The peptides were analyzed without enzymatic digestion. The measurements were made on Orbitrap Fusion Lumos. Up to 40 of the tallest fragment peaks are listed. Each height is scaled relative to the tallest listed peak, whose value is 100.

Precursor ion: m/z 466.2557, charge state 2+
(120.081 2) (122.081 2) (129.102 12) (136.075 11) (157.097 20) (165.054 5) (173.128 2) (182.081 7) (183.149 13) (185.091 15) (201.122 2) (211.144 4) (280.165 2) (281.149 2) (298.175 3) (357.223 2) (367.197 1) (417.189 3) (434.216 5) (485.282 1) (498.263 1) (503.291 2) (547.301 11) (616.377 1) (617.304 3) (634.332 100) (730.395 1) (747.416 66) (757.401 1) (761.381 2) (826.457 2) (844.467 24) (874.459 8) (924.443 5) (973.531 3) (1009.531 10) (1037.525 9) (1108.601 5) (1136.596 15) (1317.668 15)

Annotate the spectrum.
y3 +RQM 434.216
y4 +I 547.301
y5 +S 634.332
y6 +I 747.416
y7 +P 844.467
b2 +SP 185.091
b3 +I 298.175
y3-NH3 417.189
y5-NH3 617.304
y6-NH3 730.395
y7-H2O 826.457
b3-H2O 280.165
b4-H2O 367.197
a2 157.097
int IS-CO 173.128
int PI-CO 183.149
int IS 201.122
int PI 211.144
int SIR 357.223
int SIRQ 485.282

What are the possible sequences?
SPISIRQM [very strong, 99%]

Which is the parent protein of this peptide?
Gamma-secretase subunit APH-1A (APH1A, Q96BI3, Homo sapiens), residues 110 to 117.

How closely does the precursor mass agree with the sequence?
The computed m/z is 466.2551; the error is therefore +1.2 ppm.